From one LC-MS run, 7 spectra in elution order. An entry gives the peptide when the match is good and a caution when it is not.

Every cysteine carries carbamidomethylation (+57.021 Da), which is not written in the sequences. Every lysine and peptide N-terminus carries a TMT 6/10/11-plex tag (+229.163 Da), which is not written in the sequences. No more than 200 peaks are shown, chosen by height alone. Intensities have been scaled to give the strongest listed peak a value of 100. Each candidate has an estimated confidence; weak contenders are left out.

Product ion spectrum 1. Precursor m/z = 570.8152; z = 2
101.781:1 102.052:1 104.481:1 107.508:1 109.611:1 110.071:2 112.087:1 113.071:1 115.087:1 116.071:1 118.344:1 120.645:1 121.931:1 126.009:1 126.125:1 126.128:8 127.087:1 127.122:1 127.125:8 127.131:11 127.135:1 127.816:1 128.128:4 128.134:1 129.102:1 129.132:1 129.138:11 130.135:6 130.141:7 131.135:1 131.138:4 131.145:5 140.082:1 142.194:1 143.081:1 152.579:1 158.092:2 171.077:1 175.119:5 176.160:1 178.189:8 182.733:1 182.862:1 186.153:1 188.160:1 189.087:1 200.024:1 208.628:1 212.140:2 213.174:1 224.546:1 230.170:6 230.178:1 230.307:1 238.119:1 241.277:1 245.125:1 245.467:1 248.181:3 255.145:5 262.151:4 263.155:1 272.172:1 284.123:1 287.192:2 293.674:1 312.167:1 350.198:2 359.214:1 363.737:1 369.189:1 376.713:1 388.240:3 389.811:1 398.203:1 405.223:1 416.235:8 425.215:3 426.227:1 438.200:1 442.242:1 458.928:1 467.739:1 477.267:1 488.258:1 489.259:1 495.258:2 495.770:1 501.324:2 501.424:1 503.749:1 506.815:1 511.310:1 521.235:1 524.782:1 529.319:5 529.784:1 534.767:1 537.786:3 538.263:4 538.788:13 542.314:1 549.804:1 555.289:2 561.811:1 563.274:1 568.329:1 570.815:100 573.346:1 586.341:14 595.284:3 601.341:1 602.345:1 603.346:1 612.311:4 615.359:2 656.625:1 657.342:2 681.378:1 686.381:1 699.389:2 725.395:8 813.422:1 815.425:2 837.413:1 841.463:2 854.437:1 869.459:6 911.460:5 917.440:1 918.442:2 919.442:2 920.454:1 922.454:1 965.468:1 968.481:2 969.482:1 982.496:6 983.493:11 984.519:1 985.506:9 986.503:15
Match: GEIGP(+15.99)P(+15.99)GPR
Probability: 0.75
Peak labels: Imm-R-NH3 (112.087), tag reporter (126.125), tag reporter (126.128), tag reporter (127.122), tag reporter (127.125), tag reporter (127.131), tag reporter (127.135), tag reporter (128.128), tag reporter (128.134), tag reporter (129.132), tag reporter (129.138), tag reporter (130.135), tag reporter (130.141), tag reporter (131.135), tag reporter (131.138), tag reporter (131.145), y1-NH3+ (158.092), y1+ (175.119), cleaved tag (230.170), y2-NH3+ (255.145), y2+ (272.172), internal-GP(+15.99)P(+15.99) (284.123), b1+ (287.192), y3-NH3+ (312.167), a2+ (388.240), b2+ (416.235), y4-NH3+ (425.215), y4+ (442.242), a3+ (501.324), b3-H2O+ (511.310), b3+ (529.319), y5-NH3+ (538.263), y5+ (555.289), parent-H2O++ (561.811), b4-H2O+ (568.329), parent++ (570.815), b4+ (586.341), y6-NH3+ (595.284), y6+ (612.311), b5-H2O+ (681.378), b5+ (699.389), y7+ (725.395), y8-NH3+ (837.413), a7+ (841.463), y8+ (854.437), b7+ (869.459)

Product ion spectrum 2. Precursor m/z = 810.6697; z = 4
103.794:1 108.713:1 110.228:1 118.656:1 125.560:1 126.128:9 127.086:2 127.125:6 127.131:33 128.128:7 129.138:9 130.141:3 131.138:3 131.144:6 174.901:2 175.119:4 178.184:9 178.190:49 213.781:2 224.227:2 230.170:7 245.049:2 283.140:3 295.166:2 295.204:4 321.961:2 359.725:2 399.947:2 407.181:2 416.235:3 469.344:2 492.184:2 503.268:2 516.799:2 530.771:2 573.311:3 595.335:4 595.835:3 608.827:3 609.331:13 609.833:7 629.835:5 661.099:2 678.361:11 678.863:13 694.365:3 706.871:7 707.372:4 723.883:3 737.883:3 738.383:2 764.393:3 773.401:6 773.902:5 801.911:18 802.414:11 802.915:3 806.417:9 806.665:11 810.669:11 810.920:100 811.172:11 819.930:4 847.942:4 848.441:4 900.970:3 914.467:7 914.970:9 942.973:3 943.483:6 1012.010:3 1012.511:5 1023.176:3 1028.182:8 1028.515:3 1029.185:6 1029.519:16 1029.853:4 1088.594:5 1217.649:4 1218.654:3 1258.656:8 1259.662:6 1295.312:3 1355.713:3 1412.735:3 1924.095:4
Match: GESGNKGEP(+15.99)GSAGPQGPP(+15.99)GPSGEEGKR
Probability: 0.75
Peak labels: tag reporter (126.128), tag reporter (127.125), tag reporter (127.131), tag reporter (128.128), tag reporter (129.138), tag reporter (130.141), tag reporter (131.138), tag reporter (131.144), y1+ (175.119), cleaved tag (230.170), internal-GPQ (283.140), y3++ (295.204), y4++ (359.725), b2+ (416.235), b3+ (503.268), y9++ (573.311), b8++ (609.331), b8++ iso1 (609.833), y10++ (629.835), y11++ (678.361), y11++ iso1 (678.863), b10++ (694.365), y12++ (706.871), y12++ iso1 (707.372), b11++ (737.883), b11++ iso1 (738.383), b12-H2O++ (764.393), b12++ (773.401), b12++ iso1 (773.902), b13++ (801.911), b13++ iso1 (802.414), b13++ iso2 (802.915), parent-NH3++++ (806.417), parent-NH3++++ iso1 (806.665), parent++++ (810.669), y15++ (847.942), y15++ iso1 (848.441), b15++ (914.467), b15++ iso1 (914.970), b16++ (942.973), b16++ iso1 (943.483), y19++ (1012.010), y19++ iso1 (1012.511), b8+ (1217.649), b8+ iso1 (1218.654), y10+ (1258.656), y10+ iso1 (1259.662), y11+ (1355.713), y12+ (1412.735)

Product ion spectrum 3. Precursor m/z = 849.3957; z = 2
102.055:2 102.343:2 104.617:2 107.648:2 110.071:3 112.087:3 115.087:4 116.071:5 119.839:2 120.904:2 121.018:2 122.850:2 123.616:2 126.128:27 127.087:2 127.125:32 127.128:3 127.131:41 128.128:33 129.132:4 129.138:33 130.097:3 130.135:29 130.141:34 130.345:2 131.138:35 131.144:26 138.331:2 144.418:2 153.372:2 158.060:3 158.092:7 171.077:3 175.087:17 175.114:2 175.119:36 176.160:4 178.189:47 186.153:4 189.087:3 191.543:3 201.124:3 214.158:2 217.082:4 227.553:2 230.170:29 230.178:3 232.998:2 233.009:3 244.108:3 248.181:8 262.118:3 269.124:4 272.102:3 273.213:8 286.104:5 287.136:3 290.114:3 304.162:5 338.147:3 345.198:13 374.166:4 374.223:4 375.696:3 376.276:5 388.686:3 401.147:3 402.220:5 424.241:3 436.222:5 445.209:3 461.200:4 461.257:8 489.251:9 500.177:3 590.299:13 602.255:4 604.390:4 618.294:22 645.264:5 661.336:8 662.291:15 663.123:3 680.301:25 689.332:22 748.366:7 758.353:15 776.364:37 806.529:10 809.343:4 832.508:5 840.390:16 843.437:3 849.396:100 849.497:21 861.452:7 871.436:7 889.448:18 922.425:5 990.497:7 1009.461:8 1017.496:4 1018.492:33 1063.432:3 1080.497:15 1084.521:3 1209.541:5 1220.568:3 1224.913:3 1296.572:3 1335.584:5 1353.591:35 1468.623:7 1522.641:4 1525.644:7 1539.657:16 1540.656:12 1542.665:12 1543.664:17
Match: DGSEASLEW(+15.99)SSER
Probability: 0.90
Modifications: oxidation on W9; Calculated monoisotopic mass: 1696.7743 Da; Intensity explained: 73%
Peak labels: Imm-E (102.055), Imm-R-NH3 (112.087), tag reporter (126.128), tag reporter (127.125), tag reporter (127.128), tag reporter (127.131), tag reporter (128.128), tag reporter (129.132), tag reporter (129.138), tag reporter (130.135), tag reporter (130.141), tag reporter (131.138), tag reporter (131.144), y1-NH3+ (158.092), y1+ (175.119), internal-SE-CO (189.087), internal-SL (201.124), internal-SE (217.082), cleaved tag (230.170), internal-W(+15.99)S-CO (262.118), internal-W(+15.99)S-H2O (272.102), y2-NH3+ (287.136), internal-W(+15.99)S (290.114), y2+ (304.162), b1+ (345.198), y3-NH3+ (374.166), a2+ (374.223), b2+ (402.220), internal-LEW(+15.99) (445.209), y4-NH3+ (461.200), a3+ (461.257), b3+ (489.251), a4+ (590.299), b4+ (618.294), a5+ (661.336), y5-H2O+ (662.291), y5+ (680.301), b5+ (689.332), a6+ (748.366), b6-H2O+ (758.353), b6+ (776.364), y6+ (809.343), parent-H2O++ (840.390), parent++ (849.396), a7+ (861.452), b7-H2O+ (871.436), b7+ (889.448), y7+ (922.425), a8+ (990.497), y8+ (1009.461), b8+ (1018.492), y9+ (1080.497), y10+ (1209.541), b9+ (1220.568), y11+ (1296.572), y12-H2O+ (1335.584), y12+ (1353.591)

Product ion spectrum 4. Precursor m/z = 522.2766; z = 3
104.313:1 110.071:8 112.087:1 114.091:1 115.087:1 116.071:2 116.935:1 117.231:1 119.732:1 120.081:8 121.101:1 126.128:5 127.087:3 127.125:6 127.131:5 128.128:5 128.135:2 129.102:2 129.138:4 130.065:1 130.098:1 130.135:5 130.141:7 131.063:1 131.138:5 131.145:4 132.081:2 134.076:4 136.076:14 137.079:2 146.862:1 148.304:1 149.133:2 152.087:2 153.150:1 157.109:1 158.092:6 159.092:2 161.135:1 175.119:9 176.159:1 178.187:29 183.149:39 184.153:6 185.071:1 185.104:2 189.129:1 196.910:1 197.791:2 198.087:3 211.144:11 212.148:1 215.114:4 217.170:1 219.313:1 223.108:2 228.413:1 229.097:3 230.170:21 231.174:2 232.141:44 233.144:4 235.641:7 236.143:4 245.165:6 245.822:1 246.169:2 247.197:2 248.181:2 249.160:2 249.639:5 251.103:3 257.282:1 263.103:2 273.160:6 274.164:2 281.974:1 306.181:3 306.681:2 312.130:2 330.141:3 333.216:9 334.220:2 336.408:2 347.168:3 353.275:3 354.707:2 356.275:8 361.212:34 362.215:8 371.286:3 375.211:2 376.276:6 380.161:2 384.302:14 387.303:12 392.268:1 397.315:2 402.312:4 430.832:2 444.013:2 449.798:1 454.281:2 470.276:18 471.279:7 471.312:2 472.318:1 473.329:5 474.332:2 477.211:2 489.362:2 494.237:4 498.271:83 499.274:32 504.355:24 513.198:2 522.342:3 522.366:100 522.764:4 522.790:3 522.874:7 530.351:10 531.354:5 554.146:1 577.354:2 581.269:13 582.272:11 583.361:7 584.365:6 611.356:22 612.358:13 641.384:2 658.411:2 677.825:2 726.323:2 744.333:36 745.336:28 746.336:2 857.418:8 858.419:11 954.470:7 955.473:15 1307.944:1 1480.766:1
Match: MHIPIYSFDGR
Probability: 0.99
Modifications: only the fixed ones; Calculated monoisotopic mass: 1563.8071 Da; Intensity explained: 59%
Peak labels: Imm-H (110.071), Imm-R-NH3 (112.087), Imm-F (120.081), tag reporter (126.128), tag reporter (127.125), tag reporter (127.131), tag reporter (128.128), tag reporter (128.135), tag reporter (129.138), tag reporter (130.135), tag reporter (130.141), tag reporter (131.138), tag reporter (131.145), Imm-Y (136.076), Imm-Y iso1 (137.079), y1-H2O+ (157.109), y1-NH3+ (158.092), y1+ (175.119), internal-IP-CO (183.149), internal-IP-CO iso1 (184.153), internal-IP (211.144), internal-IP iso1 (212.148), y2-NH3+ (215.114), internal-YS-CO (223.108), cleaved tag (230.170), cleaved tag iso1 (231.174), y2+ (232.141), y2+ iso1 (233.144), b2++ (249.639), internal-YS (251.103), internal-FD (263.103), b3++ (306.181), b3++ iso1 (306.681), y3-NH3+ (330.141), a1+ (333.216), a1+ iso1 (334.220), y3+ (347.168), b4++ (354.707), b1+ (361.212), b1+ iso1 (362.215), a2+ (470.276), a2+ iso1 (471.279), y4-NH3+ (477.211), y4+ (494.237), b2+ (498.271), b2+ iso1 (499.274), internal-YSFD (513.198), y5+ (581.269), a3+ (583.361), b3+ (611.356), b3+ iso1 (612.358), y6-H2O+ (726.323), y6+ (744.333), y6+ iso1 (745.336), y6+ iso2 (746.336), y7+ (857.418), y8+ (954.470)

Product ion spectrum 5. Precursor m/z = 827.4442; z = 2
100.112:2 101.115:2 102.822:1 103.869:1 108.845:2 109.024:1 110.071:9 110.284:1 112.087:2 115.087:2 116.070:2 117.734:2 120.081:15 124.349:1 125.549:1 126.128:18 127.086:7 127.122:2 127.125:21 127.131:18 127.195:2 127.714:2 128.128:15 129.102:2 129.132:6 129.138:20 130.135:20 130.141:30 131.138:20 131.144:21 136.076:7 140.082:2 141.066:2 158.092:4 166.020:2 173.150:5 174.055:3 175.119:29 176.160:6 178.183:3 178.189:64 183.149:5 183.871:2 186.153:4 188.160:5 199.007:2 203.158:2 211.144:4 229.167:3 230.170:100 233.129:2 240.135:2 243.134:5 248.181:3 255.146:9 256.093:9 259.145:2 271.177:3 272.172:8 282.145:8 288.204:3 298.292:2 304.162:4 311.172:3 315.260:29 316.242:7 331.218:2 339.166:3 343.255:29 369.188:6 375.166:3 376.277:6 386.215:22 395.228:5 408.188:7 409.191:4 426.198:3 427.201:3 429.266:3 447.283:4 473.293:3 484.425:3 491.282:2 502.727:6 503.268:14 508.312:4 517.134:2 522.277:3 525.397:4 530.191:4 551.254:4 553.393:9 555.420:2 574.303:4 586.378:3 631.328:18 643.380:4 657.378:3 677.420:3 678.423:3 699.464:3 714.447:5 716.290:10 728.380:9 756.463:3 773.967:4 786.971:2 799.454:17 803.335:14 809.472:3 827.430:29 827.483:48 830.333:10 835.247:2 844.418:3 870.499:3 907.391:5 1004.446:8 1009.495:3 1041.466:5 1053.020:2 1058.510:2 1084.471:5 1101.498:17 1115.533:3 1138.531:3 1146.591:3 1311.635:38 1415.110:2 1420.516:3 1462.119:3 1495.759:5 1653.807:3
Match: IPLPPSW(+31.99)TDNPR
Probability: 0.85
Modifications: dioxidation on W7; Calculated monoisotopic mass: 1652.8725 Da; Intensity explained: 52%
Peak labels: Imm-R-NH3 (112.087), tag reporter (126.128), tag reporter (127.122), tag reporter (127.125), tag reporter (127.131), tag reporter (128.128), tag reporter (129.132), tag reporter (129.138), tag reporter (130.135), tag reporter (130.141), tag reporter (131.138), tag reporter (131.144), y1-NH3+ (158.092), y1+ (175.119), cleaved tag (230.170), y2-NH3+ (255.146), y2+ (272.172), internal-PPS (282.145), a1+ (315.260), b1+ (343.255), y3-NH3+ (369.188), y3+ (386.215), internal-LPPS (395.228), y8++ (502.727), a3+ (525.397), y9++ (551.254), b3+ (553.393), internal-PPSW(+31.99)TD (716.290), y6-NH3+ (803.335), y7+ (907.391), y8+ (1004.446), y9-NH3+ (1084.471), y9+ (1101.498), y11+ (1311.635)

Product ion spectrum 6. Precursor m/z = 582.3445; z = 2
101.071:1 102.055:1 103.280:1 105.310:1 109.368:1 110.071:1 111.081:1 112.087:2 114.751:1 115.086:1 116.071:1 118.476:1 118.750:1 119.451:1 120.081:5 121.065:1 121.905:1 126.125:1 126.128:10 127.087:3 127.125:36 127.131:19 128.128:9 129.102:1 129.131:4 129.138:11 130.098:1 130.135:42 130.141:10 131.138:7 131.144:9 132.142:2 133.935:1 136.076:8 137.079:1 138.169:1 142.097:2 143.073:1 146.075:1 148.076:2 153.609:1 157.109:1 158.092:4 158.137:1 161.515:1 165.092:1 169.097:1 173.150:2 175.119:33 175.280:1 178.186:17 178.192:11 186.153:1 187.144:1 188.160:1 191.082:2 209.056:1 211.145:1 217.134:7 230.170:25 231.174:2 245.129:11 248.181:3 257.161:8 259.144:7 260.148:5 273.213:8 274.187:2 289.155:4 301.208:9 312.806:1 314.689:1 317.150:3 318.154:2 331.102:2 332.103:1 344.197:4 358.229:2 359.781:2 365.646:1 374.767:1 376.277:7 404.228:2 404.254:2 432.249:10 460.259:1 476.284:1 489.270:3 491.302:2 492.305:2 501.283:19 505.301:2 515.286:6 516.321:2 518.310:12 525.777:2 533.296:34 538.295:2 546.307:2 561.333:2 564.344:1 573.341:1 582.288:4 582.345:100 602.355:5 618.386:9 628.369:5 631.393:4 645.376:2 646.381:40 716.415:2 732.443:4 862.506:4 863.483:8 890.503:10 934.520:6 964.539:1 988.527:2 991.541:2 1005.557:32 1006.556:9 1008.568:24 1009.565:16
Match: AMTIPFVR
Probability: 0.99
Modifications: only the fixed ones; Calculated monoisotopic mass: 1162.6735 Da; Intensity explained: 69%
Peak labels: Imm-R-NH3 (112.087), Imm-F (120.081), tag reporter (126.125), tag reporter (126.128), tag reporter (127.125), tag reporter (127.131), tag reporter (128.128), tag reporter (129.131), tag reporter (129.138), tag reporter (130.135), tag reporter (130.141), tag reporter (131.138), tag reporter (131.144), tag reporter iso1 (132.142), y1-H2O+ (157.109), y1-NH3+ (158.092), y1+ (175.119), internal-IP (211.145), internal-PF-CO (217.134), cleaved tag (230.170), cleaved tag iso1 (231.174), internal-PF (245.129), y2-NH3+ (257.161), a1+ (273.213), y2+ (274.187), b1+ (301.208), internal-PFV (344.197), y3-NH3+ (404.228), a2+ (404.254), b2+ (432.249), y4-NH3+ (501.283), a3+ (505.301), b3-H2O+ (515.286), y4+ (518.310), b3+ (533.296), parent-H2O++ (573.341), parent++ (582.345), a4+ (618.386), b4-H2O+ (628.369), y5+ (631.393), b4+ (646.381), y6+ (732.443), a6+ (862.506), y7+ (863.483), b6+ (890.503)

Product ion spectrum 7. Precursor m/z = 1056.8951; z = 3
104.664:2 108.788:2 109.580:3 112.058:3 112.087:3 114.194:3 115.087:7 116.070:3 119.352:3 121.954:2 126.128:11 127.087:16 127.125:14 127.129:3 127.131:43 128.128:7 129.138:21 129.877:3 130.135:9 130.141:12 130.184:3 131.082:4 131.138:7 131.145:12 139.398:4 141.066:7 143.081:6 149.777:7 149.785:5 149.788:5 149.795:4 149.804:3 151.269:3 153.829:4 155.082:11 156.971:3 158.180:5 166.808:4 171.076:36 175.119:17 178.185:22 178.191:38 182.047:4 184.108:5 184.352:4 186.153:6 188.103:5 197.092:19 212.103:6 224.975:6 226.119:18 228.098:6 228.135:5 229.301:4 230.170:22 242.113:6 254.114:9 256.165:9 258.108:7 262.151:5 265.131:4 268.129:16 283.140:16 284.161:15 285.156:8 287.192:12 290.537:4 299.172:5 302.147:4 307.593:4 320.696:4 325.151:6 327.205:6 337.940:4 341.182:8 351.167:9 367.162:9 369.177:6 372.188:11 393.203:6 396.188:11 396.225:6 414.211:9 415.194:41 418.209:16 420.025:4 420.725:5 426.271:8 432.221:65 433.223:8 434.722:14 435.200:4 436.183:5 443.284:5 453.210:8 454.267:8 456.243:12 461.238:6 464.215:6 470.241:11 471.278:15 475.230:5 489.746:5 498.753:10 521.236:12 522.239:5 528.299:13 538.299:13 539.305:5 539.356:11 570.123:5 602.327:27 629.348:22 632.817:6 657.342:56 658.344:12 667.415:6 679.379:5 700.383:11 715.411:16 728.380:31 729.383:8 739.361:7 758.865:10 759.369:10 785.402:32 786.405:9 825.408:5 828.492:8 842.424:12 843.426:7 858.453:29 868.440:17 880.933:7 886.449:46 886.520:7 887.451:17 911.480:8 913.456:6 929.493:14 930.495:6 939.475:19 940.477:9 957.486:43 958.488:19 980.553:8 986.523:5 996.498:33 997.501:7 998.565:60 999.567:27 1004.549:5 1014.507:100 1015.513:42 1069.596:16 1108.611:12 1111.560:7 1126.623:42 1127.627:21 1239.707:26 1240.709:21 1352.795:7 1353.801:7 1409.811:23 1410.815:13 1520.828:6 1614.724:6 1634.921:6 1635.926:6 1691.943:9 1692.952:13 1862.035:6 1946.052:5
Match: GSPGADGPAGAPGTPGPQGIAGQRGVVGLPGQ(+0.98)R isolated at M+2
Probability: 0.15
Next best: GSPGADGPAGAPGTPGPQGIAGQ(+0.98)RGVVGLPGQR isolated at M+2 0.15; GSPGADGPAGAPGTPGPQGIAGQRGVVGLPGQR isolated at M+3 0.15; GSPGADGPAGAPGTPGPQ(+0.98)GIAGQRGVVGLPGQR isolated at M+2 0.15
Peak labels for the leading candidate: Imm-R-NH3 (112.087), tag reporter (126.128), tag reporter (127.125), tag reporter (127.129), tag reporter (127.131), tag reporter (128.128), tag reporter (129.138), tag reporter (130.135), tag reporter (130.141), tag reporter (131.138), tag reporter (131.145), y1+ (175.119), cleaved tag (230.170), b1+ (287.192), a3+ (443.284), b3+ (471.278), b4+ (528.299), b8+ (868.440), a9+ (911.480), b9+ (939.475), b9+ iso1 (940.477), b10+ (996.498), b10+ iso1 (997.501), y20+ (1946.052)

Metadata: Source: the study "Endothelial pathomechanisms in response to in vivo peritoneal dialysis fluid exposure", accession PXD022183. Material from Homo sapiens was analysed. Micro-dissected arteriolar rings lysed in urea/thiourea/CHAPS buffer, FASP tryptic digestion, TMT 10-plex labelling, pooled, high-pH reverse-phase offline fractionation, low-pH nano-LC-MS/MS with data-dependent top-15 HCD on Orbitrap. Proteins were digested with trypsin. Acquired on Q Exactive with HCD.